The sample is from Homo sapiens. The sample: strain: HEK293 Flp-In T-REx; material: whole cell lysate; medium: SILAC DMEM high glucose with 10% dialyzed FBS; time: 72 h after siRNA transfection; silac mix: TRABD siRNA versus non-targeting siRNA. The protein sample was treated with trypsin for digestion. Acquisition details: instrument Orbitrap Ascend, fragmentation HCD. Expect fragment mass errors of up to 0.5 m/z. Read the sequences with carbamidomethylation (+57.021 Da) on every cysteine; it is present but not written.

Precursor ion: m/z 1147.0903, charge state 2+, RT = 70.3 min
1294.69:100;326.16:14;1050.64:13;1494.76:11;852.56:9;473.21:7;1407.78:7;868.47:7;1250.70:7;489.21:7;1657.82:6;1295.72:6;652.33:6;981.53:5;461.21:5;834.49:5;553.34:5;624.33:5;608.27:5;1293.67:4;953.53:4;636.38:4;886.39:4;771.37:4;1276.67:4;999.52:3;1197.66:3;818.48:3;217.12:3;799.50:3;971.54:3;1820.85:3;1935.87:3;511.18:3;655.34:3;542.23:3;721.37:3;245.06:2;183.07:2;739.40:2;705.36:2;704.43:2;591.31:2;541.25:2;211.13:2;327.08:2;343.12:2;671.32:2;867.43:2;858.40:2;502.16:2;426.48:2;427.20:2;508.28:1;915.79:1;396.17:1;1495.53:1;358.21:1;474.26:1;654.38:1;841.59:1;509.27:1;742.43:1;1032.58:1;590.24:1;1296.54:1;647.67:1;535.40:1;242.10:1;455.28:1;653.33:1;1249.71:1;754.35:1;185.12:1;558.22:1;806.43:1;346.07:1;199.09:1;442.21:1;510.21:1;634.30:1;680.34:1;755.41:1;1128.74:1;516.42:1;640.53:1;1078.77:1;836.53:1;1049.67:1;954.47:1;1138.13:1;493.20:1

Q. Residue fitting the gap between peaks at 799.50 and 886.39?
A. The gap is 86.89, which matches serine (S), residue mass 87.03.

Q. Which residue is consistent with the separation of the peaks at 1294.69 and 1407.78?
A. The gap comes to 113.09. The residue that fits is leucine or isoleucine (L/I), residue mass 113.08.

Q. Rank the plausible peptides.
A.
1) FPLDYYSIPFPTPTTPLTGR[Label:13C(6)15N(4)] (confidence 99%)

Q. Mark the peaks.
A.
mz,ion
1294.69,y12+
326.16,y3-NH3+
1050.64,y10+
1494.76,y14+
852.56,y8+
473.21,b4+
1407.78,y13+
868.47,b7-H2O+
1657.82,y15+
1295.72,y12+ M+1
981.53,b8-H2O+
834.49,y8-H2O+
553.34,y5+
608.27,a5+
953.53,y9+
886.39,b7+
771.37,a6+
1276.67,y12-H2O+
999.52,b8+
1197.66,y11+
217.12,a2+
799.50,b6+
971.54,a8+
1935.87,y17+
245.06,b2+
704.43,y13++
474.26,b4+ M+1
654.38,y6+
242.10,y2+
185.12,y1+
954.47,y9+ M+1